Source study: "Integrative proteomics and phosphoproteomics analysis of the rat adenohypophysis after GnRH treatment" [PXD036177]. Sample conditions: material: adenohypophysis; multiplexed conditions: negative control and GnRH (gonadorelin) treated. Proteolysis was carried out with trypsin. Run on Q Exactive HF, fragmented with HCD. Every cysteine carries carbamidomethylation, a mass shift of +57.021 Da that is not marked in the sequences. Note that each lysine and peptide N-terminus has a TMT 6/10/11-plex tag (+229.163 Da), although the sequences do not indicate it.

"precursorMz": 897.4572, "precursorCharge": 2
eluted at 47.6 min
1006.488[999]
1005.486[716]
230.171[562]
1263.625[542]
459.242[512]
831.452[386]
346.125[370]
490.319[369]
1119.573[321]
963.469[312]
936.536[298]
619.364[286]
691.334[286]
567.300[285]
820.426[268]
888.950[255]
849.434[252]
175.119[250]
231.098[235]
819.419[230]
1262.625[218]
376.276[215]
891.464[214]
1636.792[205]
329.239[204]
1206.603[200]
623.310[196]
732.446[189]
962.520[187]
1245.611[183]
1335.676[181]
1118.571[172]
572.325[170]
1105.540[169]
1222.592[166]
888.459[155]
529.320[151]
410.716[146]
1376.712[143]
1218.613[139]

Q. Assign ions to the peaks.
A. 175.119 y1+, 831.452 y7+, 1222.592 y10+, 1335.676 y11+, 459.242 b2+, 572.325 b3+, 963.469 b6+, 1105.540 b8+, 1218.613 b9+, 888.459 precursor-H2O++, 888.950 precursor-NH3++, 230.171 whole tag

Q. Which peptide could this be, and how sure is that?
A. NDIFEDAAILCQR
Certainty: 99%

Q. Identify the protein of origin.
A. Exocyst complex component 5 (Exoc5, P97878), residues 244 to 256.

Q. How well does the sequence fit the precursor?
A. The theoretical m/z is 897.4563, which gives an error of +1.0 ppm.

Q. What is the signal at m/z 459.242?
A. You are looking at b2+ at m/z 459.242, which corresponds to the first 2 residues (ND), charge 1+.